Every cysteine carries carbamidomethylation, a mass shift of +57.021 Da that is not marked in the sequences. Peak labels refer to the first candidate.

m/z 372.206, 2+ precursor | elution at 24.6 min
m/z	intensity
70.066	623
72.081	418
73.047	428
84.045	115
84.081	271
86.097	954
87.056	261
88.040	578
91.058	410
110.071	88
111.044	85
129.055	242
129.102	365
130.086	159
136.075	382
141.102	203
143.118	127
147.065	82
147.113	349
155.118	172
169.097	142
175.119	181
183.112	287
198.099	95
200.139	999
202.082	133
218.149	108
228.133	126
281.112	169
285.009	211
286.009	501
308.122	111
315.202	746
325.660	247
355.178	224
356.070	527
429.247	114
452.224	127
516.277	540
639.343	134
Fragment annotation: y1 +K 147.11, y2 +A 218.15, y3 +P 315.20, y4 +N 429.25, y5 +S 516.28, b2 +NL 228.13, y1-H2O 129.10, y1-NH3 130.09, a1 87.06, a2 200.14, internal PA-CO 141.10, internal PA 169.10, internal SN 202.08, P immonium 70.07, K-NH3 immonium 84.08, L/I immonium 86.10
Candidate: NLSNPAK (99%)
PTMs: none | Calculated monoisotopic mass: 742.3974 Da | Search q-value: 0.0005

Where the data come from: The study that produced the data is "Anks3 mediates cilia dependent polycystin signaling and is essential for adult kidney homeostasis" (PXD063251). The sample was prepared from Mus musculus. Experimental condition: strain: Pkd1 flox/flox; Pax8rtTA; TetOCre; material: primary kidney cell culture; extract: anti-Anks3 immunoprecipitate, 75 kDa gel band. Digestion enzyme: trypsin. For these measurements the instrument was Q Exactive Plus.